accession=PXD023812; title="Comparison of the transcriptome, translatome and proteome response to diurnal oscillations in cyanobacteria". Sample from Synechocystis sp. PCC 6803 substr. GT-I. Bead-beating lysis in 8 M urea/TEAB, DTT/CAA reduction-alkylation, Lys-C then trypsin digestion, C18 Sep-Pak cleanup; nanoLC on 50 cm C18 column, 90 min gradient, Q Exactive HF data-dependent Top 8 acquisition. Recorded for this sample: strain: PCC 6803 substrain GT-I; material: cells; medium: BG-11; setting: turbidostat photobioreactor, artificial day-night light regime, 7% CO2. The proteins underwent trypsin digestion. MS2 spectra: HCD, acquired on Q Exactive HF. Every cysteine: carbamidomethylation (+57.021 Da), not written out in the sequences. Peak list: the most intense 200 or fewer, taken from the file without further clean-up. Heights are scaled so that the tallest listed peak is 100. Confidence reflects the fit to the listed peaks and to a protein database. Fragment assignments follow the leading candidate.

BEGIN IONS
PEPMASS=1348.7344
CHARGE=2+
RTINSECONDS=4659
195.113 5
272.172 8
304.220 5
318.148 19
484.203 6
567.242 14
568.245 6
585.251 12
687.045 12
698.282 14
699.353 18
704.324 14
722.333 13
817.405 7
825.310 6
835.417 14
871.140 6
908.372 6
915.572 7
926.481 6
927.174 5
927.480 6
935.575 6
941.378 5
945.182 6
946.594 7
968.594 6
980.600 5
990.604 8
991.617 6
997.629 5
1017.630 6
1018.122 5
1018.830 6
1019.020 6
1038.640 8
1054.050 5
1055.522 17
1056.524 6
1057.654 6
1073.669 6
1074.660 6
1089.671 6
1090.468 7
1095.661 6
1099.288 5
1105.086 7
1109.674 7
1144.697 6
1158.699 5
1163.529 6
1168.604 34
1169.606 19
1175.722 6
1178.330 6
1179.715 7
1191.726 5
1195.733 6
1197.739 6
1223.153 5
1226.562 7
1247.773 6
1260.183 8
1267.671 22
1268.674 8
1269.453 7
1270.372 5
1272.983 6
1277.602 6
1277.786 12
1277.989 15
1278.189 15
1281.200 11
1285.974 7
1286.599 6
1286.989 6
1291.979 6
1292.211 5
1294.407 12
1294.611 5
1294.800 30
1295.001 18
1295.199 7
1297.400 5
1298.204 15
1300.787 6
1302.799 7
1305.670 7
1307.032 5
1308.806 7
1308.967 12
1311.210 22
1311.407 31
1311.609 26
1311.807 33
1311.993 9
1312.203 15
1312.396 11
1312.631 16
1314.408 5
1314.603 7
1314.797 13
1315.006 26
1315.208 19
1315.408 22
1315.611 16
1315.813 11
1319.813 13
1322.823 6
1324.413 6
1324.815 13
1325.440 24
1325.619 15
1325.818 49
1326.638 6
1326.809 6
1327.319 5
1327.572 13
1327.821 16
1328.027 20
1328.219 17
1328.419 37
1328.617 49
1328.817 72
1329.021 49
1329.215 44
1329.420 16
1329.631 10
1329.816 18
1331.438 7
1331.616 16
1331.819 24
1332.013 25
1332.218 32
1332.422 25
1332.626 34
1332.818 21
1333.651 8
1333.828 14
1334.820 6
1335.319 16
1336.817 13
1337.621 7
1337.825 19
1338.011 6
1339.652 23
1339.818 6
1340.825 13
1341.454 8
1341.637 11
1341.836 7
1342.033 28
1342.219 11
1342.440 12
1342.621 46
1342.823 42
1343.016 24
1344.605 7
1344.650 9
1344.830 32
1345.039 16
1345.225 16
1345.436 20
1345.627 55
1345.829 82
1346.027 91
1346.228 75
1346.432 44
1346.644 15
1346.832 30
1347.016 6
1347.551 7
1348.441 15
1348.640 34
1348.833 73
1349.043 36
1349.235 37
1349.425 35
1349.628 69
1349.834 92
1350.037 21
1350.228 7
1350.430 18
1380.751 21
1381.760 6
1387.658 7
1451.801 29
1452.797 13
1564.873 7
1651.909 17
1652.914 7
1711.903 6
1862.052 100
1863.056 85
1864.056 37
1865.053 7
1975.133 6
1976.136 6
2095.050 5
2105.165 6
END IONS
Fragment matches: [(272.172, "y2"), (699.353, "y6"), (704.324, "b6-H2O"), (722.333, "b6"), (817.405, "b7-H2O"), (835.417, "b7"), (926.481, "y8"), (927.480, "y8 isotope"), (1055.522, "y9"), (1056.524, "y9 isotope"), (1168.604, "y10"), (1169.606, "y10 isotope"), (1267.671, "y11"), (1268.674, "y11 isotope"), (1380.751, "y12"), (1381.760, "y12 isotope"), (1451.801, "y13"), (1452.797, "y13 isotope"), (1564.873, "y14"), (1651.909, "y15"), (1652.914, "y15 isotope"), (1862.052, "y17"), (1863.056, "y17 isotope"), (1864.056, "y17 2nd isotope"), (1865.053, "y17 3rd isotope"), (1975.133, "y18"), (1976.136, "y18 isotope")]
Possible sequences:
1) LSQYTELPLSLALVLENLGQNQPR [0.90]
Chemical formula: C120H198N32O38; Calculated monoisotopic mass: 2695.4545 Da; Explained intensity: 16%; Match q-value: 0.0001; Measured neutral mass: 2695.454 Da; Order not fixed by the main ion series: L1-E6, P8-L9, N17-L18, G19-Q22, P23-R24